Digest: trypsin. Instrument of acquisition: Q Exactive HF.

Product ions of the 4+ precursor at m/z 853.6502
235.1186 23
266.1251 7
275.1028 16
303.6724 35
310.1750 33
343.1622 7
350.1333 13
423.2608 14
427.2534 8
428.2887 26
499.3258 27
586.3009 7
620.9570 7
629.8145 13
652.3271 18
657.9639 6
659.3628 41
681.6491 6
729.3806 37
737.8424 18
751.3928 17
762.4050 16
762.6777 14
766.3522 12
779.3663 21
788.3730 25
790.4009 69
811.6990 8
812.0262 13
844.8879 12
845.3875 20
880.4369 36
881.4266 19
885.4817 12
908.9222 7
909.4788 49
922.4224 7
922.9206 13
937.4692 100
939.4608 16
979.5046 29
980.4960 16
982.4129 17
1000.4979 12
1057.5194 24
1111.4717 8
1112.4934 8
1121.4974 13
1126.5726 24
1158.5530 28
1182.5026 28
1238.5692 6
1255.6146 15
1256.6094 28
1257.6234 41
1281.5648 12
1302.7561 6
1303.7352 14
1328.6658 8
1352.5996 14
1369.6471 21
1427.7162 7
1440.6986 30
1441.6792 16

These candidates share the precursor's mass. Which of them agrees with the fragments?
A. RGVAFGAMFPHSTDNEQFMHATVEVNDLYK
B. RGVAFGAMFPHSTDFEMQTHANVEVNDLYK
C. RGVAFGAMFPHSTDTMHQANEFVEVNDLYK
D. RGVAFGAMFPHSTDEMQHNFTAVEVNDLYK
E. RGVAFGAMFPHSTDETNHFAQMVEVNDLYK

Option C, RGVAFGAMFPHSTDTMHQANEFVEVNDLYK.

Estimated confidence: near certain
Peaks accounted for: internal-PH 235.1186; internal-HQ 266.1251; y_2 310.1750; internal-EVN 343.1622; y_3 423.2608; b_11(2+) 586.3009; b_12(2+) 629.8145; y_5 652.3271; b_18(3+) 657.9639; b_7 659.3628; b_19(3+) 681.6491; b_14(2+) 737.8424; y_6 751.3928; a_8 762.4050; b_21(3+) 762.6777; b_15-18(2+) 779.3663; b_15(2+) 788.3730; b_8 790.4009; b_22(3+) 811.6990; b_22(3+) 13C 812.0262; b_16-18(2+) 844.8879; b_16-17(2+) 845.3875; y_7 880.4369; a_9 909.4788; b_17(2+) 922.4224; b_17(2+) 13C 922.9206; b_9 937.4692; y_8 979.5046; y_19-17(2+) 1112.4934; y_9 1126.5726; y_10 1255.6146; y_11 1369.6471; y_12 1440.6986